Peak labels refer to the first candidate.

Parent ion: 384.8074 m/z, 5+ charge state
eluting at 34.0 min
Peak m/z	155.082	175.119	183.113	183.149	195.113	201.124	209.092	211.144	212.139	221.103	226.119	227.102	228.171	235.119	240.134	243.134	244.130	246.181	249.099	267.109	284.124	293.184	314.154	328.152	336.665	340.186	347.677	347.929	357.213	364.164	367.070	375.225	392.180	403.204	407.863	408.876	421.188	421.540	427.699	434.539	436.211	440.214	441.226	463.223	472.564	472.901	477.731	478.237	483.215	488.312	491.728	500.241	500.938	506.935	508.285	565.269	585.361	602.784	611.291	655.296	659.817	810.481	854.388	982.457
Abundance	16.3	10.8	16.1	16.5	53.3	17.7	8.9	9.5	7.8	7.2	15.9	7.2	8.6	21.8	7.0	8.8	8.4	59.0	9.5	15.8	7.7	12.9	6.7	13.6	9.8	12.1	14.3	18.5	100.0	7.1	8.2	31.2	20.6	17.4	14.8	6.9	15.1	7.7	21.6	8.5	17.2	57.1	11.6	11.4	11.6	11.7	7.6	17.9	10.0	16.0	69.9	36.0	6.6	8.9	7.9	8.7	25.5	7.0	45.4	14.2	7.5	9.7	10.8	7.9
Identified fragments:
b2: 155.082
int(PL-CO): 183.149
int(PE-H2O): 209.092
int(PL): 211.144
int(PQ): 226.119
int(PE): 227.102
y2-H2O: 228.171
int(HP): 235.119
int(LE): 243.134
y2: 246.181
int(EH-H2O): 249.099
int(EH): 267.109
b3: 284.124
y5++: 293.184
b6++: 328.152
int(PLE): 340.186
y6++: 357.213
int(PEH): 364.164
y3: 375.225
b7++: 392.180
b11+++: 403.204
b4: 421.188
b8++: 427.699
b13+++: 478.237
b9-NH3++: 483.215
y4: 488.312
b9++: 491.728
int(HPHQ): 500.241
y5: 585.361
b6: 655.296
b12-NH3++: 659.817
b8: 854.388
b9: 982.457
ID: GPEHPHQAQKPQPLEVK
Match confidence: confident
Mods: none
Formula: C85H134N26O25
Calculated mass: 1919.0013 Da
Error: -0.4 ppm
Share of listed intensity explained: 60%
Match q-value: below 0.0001
Protein match: Large ribosomal subunit protein uL13 (rplM, O67722)
Location: 127-143
Species: Aquifex aeolicus
Measured neutral mass: 1919.001 Da

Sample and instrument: Derived from Aquifex aeolicus. Recorded for this sample: strain: VF5; material: cells; medium: SME mineral medium with thiosulfate under H2/CO2; time: late exponential phase; extract: total protein extract (5% SDS), S-Trap digestion. Enzymatic digestion was performed using trypsin. Which instrument and fragmentation? Q Exactive and HCD.